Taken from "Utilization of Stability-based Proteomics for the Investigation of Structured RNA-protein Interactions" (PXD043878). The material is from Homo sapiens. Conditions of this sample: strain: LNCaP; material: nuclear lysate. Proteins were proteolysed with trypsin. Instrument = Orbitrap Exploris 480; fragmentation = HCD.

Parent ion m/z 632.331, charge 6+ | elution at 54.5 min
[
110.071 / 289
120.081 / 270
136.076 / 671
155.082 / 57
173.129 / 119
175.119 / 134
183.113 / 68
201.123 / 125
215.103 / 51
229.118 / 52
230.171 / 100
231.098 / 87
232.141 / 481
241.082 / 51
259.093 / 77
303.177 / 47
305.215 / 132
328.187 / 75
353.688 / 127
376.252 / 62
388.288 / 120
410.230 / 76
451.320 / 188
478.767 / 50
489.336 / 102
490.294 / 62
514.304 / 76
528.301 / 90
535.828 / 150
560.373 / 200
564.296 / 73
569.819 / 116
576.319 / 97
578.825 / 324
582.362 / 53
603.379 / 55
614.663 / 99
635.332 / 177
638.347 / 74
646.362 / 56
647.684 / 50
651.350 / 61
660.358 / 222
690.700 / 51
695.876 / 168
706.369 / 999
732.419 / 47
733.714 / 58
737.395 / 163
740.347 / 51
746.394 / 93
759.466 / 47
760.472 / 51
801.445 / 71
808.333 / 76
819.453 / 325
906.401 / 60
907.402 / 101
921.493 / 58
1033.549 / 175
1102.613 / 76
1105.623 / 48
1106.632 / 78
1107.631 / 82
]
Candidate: [TMTpro]-SRGFGFVTYATVEEVDAAMNARPHK[TMTpro]VDGR [0.90]
Elemental formula: C154[13C]14H264N44[15N]4O49S; Calculated monoisotopic mass: 3787.9714 Da; Explained intensity: 54%; Bond coverage: 13 of 28; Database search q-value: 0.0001; Measured neutral mass: 3787.942 Da
Ion assignments:
[
110.071 / 289 = imm H
120.081 / 270 = imm F
136.076 / 671 = imm Y
155.082 / 57 = unknown
173.129 / 119 = internal VT-CO
175.119 / 134 = y1
183.113 / 68 = internal VT-H2O
201.123 / 125 = internal VT
215.103 / 51 = internal VD
229.118 / 52 = internal VE
230.171 / 100 = unknown
231.098 / 87 = internal EE-CO
232.141 / 481 = y2
241.082 / 51 = internal EE-H2O
259.093 / 77 = internal EE
303.177 / 47 = unknown
305.215 / 132 = intact tag
328.187 / 75 = unknown
353.688 / 127 = unknown
376.252 / 62 = unknown
388.288 / 120 = unknown
410.230 / 76 = unknown
451.320 / 188 = unknown
478.767 / 50 = b6(2+)
489.336 / 102 = unknown
490.294 / 62 = unknown
514.304 / 76 = unknown
528.301 / 90 = b7(2+)
535.828 / 150 = unknown
560.373 / 200 = unknown
564.296 / 73 = unknown
569.819 / 116 = b8-H2O(2+)
576.319 / 97 = y13(3+)
578.825 / 324 = b8(2+)
582.362 / 53 = unknown
603.379 / 55 = unknown
614.663 / 99 = y14(3+)
635.332 / 177 = unknown
638.347 / 74 = unknown
646.362 / 56 = unknown
647.684 / 50 = y15(3+)
651.350 / 61 = b9-H2O(2+)
660.358 / 222 = b9(2+)
690.700 / 51 = y16(3+)
695.876 / 168 = b10(2+)
706.369 / 999 = unknown
732.419 / 47 = unknown
733.714 / 58 = y17(3+)
737.395 / 163 = b11-H2O(2+)
740.347 / 51 = unknown
746.394 / 93 = b11(2+)
759.466 / 47 = unknown
760.472 / 51 = unknown
801.445 / 71 = unknown
808.333 / 76 = unknown
819.453 / 325 = y12-H2O(2+)
906.401 / 60 = unknown
907.402 / 101 = unknown
921.493 / 58 = y14(2+)
1033.549 / 175 = unknown
1102.613 / 76 = unknown
1105.623 / 48 = unknown
1106.632 / 78 = unknown
1107.631 / 82 = unknown
]